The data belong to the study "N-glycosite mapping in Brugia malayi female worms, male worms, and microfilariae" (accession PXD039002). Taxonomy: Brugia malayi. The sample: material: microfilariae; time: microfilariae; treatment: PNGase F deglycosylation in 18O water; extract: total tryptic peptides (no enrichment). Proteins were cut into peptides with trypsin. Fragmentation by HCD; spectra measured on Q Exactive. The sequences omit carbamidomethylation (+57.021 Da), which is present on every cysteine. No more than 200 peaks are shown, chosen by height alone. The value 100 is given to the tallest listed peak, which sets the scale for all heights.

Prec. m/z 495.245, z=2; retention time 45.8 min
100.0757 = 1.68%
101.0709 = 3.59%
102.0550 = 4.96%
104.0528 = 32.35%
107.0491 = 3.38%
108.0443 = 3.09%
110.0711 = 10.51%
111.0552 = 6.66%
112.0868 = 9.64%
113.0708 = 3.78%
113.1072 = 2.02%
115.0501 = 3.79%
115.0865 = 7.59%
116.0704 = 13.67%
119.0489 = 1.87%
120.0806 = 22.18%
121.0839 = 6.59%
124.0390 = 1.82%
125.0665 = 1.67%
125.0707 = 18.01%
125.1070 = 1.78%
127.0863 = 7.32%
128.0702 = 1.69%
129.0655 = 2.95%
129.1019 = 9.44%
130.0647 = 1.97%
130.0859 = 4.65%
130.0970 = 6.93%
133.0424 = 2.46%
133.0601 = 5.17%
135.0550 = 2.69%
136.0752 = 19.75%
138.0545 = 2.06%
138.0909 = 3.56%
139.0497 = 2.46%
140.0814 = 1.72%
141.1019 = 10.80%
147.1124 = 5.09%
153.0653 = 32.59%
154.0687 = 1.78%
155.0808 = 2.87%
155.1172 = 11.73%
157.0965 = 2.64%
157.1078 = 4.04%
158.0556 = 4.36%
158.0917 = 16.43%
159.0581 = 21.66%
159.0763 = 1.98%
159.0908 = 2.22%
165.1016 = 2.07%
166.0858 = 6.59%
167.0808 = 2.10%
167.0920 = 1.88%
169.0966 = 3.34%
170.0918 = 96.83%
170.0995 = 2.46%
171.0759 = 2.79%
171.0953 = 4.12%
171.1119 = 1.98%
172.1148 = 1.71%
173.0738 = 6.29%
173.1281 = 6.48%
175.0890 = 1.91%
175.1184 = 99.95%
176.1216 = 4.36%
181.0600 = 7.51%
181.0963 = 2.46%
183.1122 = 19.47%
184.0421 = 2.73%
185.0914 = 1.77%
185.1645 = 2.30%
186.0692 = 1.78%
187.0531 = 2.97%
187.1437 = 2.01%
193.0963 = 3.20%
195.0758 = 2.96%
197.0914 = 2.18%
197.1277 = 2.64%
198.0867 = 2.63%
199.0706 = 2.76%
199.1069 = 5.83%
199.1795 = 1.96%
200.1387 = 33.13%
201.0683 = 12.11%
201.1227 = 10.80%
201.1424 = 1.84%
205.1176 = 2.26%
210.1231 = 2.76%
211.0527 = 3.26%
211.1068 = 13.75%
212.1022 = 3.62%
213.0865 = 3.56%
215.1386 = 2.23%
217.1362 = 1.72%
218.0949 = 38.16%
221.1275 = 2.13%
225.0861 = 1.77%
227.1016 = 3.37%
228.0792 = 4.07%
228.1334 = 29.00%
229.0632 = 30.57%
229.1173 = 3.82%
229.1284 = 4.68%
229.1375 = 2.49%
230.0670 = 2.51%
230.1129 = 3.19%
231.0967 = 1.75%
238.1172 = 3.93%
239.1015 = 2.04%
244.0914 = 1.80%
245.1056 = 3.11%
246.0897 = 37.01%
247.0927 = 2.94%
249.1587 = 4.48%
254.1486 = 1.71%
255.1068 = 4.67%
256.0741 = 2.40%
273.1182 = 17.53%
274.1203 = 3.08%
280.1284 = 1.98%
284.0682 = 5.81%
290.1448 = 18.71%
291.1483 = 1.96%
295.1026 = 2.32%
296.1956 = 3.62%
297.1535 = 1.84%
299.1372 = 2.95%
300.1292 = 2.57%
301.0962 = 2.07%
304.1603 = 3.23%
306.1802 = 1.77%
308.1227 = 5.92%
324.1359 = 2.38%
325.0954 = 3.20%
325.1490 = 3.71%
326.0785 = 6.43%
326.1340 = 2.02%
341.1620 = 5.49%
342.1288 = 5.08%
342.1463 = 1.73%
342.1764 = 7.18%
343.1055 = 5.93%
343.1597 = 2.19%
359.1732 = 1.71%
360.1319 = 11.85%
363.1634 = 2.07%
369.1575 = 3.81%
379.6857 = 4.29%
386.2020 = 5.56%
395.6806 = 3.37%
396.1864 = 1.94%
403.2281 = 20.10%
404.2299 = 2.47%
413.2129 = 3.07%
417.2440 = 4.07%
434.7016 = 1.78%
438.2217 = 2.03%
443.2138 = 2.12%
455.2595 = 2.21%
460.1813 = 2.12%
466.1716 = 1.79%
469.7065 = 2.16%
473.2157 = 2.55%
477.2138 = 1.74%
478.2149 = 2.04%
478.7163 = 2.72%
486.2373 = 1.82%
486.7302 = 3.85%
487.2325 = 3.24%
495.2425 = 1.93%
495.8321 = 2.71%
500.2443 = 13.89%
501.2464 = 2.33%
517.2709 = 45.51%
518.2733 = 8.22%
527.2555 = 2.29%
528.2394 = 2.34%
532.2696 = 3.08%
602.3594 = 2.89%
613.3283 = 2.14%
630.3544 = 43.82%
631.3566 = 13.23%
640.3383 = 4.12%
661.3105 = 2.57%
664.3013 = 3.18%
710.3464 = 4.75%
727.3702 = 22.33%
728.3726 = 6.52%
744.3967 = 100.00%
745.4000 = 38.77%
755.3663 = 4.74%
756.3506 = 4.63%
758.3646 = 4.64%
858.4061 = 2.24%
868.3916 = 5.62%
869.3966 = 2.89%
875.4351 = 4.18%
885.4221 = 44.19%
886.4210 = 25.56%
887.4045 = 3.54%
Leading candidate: NMNLNIDR [very strong, 99%]
Modified residues: none
Monoisotopic mass: 988.4760 Da
Matched intensity: 49%
Backbone bonds with an ion: 7 of 7
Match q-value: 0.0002
Residues the ladder does not order: none
Annotated peaks:
- imm(M), 104.0528
- imm(R-NH3), 112.0868
- y1-H2O, 157.1078
- y1-NH3, 158.0917
- y1, 175.1184
- y1 iso1, 176.1216
- int. NL-CO, 200.1387
- int. ID-CO, 201.1227
- int. NL-CO iso1, 201.1424
- a2, 218.0949
- b2-H2O, 228.0792
- int. NL, 228.1334
- b2-NH3, 229.0632
- int. ID, 229.1173
- b2, 246.0897
- b2 iso1, 247.0927
- y2-NH3, 273.1182
- y2-NH3 iso1, 274.1203
- y2, 290.1448
- y2 iso1, 291.1483
- int. NLN, 342.1764
- b3-NH3, 343.1055
- int. NID, 343.1597
- int. MNL, 359.1732
- b3, 360.1319
- y3-NH3, 386.2020
- y3, 403.2281
- y3 iso1, 404.2299
- y7(2+), 438.2217
- int. NLNI, 455.2595
- b4, 473.2157
- precursor-H2O(2+), 486.2373
- precursor-NH3(2+), 486.7302
- precursor-NH3(2+) iso1, 487.2325
- precursor(2+), 495.2425
- y4-NH3, 500.2443
- y4-NH3 iso1, 501.2464
- y4, 517.2709
- y4 iso1, 518.2733
- y5-NH3, 613.3283
- y5, 630.3544
- y5 iso1, 631.3566
- y6-NH3, 727.3702
- y6-NH3 iso1, 728.3726
- y6, 744.3967
- y6 iso1, 745.4000
- y7-NH3, 858.4061
- y7, 875.4351